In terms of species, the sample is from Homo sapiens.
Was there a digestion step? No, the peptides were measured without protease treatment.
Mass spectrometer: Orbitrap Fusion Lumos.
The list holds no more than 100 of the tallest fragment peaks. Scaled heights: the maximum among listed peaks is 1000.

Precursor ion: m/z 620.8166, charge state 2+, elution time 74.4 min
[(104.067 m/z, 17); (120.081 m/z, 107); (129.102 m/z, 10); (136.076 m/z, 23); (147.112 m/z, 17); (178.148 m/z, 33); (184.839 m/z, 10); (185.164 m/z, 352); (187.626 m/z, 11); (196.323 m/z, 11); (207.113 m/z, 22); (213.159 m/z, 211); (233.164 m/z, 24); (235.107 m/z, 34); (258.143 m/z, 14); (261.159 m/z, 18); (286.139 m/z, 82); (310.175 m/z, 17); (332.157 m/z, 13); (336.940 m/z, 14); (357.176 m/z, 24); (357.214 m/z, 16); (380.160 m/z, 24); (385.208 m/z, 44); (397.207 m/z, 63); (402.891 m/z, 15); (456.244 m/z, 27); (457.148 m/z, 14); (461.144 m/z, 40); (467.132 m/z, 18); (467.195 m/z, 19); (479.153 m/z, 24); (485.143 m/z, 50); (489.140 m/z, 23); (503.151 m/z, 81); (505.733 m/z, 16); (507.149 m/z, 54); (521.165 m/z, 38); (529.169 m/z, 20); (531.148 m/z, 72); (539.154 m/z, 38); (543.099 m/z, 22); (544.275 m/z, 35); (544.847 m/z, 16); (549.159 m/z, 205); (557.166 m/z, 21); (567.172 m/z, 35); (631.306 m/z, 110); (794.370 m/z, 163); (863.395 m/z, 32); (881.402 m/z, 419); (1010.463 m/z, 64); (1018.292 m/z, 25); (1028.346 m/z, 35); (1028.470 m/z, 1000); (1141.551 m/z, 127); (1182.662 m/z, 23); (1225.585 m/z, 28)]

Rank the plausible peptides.
VLFSYSFSYK
Confidence: almost certain, 99%

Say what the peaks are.
mz,ion
1028.470,y8
881.402,y7
185.164,a2
213.159,b2
794.370,y6
1141.551,y9
631.306,y5
120.081,imm F
1010.463,y8-18
397.207,y3
544.275,y4
235.107,FS internal
863.395,y7-18
233.164,LF-28 internal
136.076,imm Y
207.113,FS-28 internal
261.159,LF internal
310.175,y2
147.112,y1
505.733,y8-18(2+)
129.102,y1-18

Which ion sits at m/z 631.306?
m/z 631.306: y5, the last 5 residues (SFSYK), charge 1+.

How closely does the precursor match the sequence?
By calculation the m/z is 620.8161, which means an error of +0.9 ppm.